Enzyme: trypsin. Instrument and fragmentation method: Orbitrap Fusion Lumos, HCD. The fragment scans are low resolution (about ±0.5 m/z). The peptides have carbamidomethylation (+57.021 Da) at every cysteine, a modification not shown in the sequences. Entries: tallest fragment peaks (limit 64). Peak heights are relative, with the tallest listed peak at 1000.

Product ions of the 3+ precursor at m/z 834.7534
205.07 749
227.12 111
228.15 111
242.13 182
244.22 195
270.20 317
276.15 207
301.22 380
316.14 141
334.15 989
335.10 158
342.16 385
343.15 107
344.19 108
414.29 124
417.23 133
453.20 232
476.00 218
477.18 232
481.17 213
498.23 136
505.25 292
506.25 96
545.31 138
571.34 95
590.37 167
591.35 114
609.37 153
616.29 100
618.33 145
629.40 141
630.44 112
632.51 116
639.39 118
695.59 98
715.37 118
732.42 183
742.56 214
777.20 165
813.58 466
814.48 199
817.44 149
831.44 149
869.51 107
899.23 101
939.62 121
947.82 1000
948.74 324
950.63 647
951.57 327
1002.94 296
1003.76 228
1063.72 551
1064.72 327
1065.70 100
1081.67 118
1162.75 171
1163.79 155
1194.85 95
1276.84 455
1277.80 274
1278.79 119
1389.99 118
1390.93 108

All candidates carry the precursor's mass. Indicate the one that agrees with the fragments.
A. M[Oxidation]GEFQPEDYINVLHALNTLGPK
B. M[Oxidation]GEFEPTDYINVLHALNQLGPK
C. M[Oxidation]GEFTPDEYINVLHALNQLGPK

Candidate A: M[Oxidation]GEFQPEDYINVLHALNTLGPK.

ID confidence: very high, 99%
Ions assigned: 947.82 y(17)++; 334.15 b(3)+; 205.07 b(2)+; 950.63 y(9)+; 1063.72 y(10)+; 813.58 y(8)+; 1276.84 y(12)+; 301.22 y(3)+; 1064.72 y(10)+ isotope; 951.57 y(9)+ isotope; 1277.80 y(12)+ isotope; 476.00 y(9)++ or b(8)++; 742.56 y(7)+; 481.17 b(4)+; 814.48 y(8)+ isotope; 244.22 y(2)+; 1162.75 y(11)+; 777.20 y(14)++ or b(13)++; 1163.79 y(11)+ isotope; 609.37 b(5)+; 817.44 b(7)-H2O+; 629.40 y(6)+; 316.14 b(3)-H2O+; 414.29 y(4)+; 1389.99 y(13)+; 1390.93 y(13)+ isotope; 899.23 y(16)++; 695.59 y(13)++